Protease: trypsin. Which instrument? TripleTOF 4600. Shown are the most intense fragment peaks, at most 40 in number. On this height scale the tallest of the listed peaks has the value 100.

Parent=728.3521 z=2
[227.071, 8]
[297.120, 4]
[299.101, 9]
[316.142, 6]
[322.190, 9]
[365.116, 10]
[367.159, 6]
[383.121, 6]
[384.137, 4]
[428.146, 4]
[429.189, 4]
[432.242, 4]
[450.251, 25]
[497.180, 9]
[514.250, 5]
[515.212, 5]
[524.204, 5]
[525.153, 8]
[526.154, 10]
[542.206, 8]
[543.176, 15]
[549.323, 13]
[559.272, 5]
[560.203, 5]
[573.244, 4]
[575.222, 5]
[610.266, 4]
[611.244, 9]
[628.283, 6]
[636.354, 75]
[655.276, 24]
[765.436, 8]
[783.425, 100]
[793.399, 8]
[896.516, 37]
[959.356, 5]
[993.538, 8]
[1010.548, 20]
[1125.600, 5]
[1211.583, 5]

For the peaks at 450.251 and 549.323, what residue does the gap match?
Between the peaks lies a gap of 99.072, matching valine (V), for which the residue mass is 99.068.

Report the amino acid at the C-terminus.
R (arginine).

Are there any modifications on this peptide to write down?
No modifications to list.

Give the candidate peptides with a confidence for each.
EDSNNLFSVQFR
Match confidence: confident, 99%
Other contenders: none in contention

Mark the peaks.
y6 = 783.425, y5 = 636.354, y7 = 896.516, y3 = 450.251, b6-H2O = 655.276, y8 = 1010.548, b5-NH3 = 543.176, y4 = 549.323, y2 = 322.190, y8-NH3 = 993.538, b2-H2O = 227.071, b5 = 560.203, b4-H2O = 428.146, y3-H2O = 432.242